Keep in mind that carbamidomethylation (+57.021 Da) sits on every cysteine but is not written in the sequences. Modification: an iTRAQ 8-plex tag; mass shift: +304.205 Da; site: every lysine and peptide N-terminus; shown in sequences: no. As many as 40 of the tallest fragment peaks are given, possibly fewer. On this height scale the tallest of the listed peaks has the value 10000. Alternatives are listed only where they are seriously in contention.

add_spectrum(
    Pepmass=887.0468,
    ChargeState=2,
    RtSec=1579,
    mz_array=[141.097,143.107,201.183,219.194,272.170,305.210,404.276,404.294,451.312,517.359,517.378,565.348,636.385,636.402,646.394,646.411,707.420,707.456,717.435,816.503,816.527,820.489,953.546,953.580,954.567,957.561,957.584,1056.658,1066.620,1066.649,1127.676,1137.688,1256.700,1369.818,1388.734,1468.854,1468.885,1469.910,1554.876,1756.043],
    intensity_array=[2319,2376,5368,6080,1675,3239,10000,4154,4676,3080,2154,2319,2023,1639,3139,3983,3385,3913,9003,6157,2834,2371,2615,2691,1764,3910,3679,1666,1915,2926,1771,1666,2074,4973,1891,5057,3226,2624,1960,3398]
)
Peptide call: VLEAVHIAANK
Assignment confidence: almost certain
Precursor error: +1.2 ppm
Cleavages seen: 10 of 10
Neutral mass: 1772.079 Da
Order not shown by the fragments: none
Peaks accounted for:
305.210	tag ion
404.276	b1
451.312	y1
517.359	b2
565.348	y2
636.402	y3
646.411	b3
707.420	y4
717.435	b4
816.503	b5
953.580	b6
957.584	y6
1056.658	y7
1066.649	b7
1127.676	y8
1137.688	b8
1256.700	y9
1369.818	y10

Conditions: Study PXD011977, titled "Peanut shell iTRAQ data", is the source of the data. The specimen is from Arachis hypogaea. The sample: run type: fraction series; material: shell; extract: high-pH reversed-phase peptide fraction; itraq channels: mixed treatment conditions. The protein sample was treated with trypsin for digestion. The peptides were measured on TripleTOF 5600.